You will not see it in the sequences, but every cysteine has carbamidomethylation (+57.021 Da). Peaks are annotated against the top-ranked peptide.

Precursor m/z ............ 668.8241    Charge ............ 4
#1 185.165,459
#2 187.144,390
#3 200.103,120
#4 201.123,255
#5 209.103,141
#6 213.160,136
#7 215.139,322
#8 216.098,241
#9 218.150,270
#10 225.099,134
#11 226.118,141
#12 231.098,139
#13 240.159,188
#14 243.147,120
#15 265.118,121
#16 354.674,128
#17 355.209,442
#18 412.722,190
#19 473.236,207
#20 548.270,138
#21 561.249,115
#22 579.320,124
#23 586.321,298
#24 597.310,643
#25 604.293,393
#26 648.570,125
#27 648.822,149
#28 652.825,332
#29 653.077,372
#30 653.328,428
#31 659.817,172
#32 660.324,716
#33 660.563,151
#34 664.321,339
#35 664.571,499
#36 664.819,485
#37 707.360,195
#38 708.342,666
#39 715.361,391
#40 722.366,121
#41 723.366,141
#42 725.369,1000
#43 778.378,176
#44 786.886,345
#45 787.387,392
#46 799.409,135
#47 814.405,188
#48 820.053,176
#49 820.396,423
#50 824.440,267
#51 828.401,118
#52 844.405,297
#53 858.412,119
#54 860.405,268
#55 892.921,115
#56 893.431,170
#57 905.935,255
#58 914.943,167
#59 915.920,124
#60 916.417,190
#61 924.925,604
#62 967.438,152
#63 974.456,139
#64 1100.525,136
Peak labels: 725.369 (y6) | 708.342 (y6-NH3) | 597.310 (y5) | 924.925 (b14^2) | 664.571 (precursor-NH3^4) | 664.819 (precursor-NH3^4 13C) | 355.209 (y3) | 653.328 (precursor-CH4SO^4 13C2) | 787.387 (b12^2 13C) | 715.361 (b6) | 653.077 (precursor-CH4SO^4 13C) | 786.886 (b12^2) | 664.321 (precursor-H2O^4) | 652.825 (precursor-CH4SO^4) | 586.321 (b5) | 844.405 (b7) | 218.150 (y2) | 860.405 (b13^2) | 824.440 (y7) | 201.123 (y2-NH3) | 905.935 (y14-H2O^2) | 216.098 (internal NT) | 473.236 (b4) | 916.417 (b14-NH3^2) | 412.722 (y7^2) | 778.378 (b12-NH3^2) | 914.943 (y14^2) | 209.103 (internal HA) | 226.118 (b2-NH3) | 231.098 (internal TE) | 974.456 (b15^2) | 1100.525 (y9) | 354.674 (y6-NH3^2) | 915.920 (b14-H2O^2) | 722.366 (b11^2) | 243.147 (b2) | 561.249 (internal RQEM(ox))
Best match: KNTELEEW(ox)LRQEM(ox)EVQNQHAK
ID confidence: medium

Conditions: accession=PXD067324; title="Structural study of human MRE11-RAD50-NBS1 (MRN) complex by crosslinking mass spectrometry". The sample comes from Homo sapiens. Protease used: trypsin. Data acquired on Orbitrap Exploris 480. Fragment peaks have been charge-reduced to 1+ wherever their charge could be determined.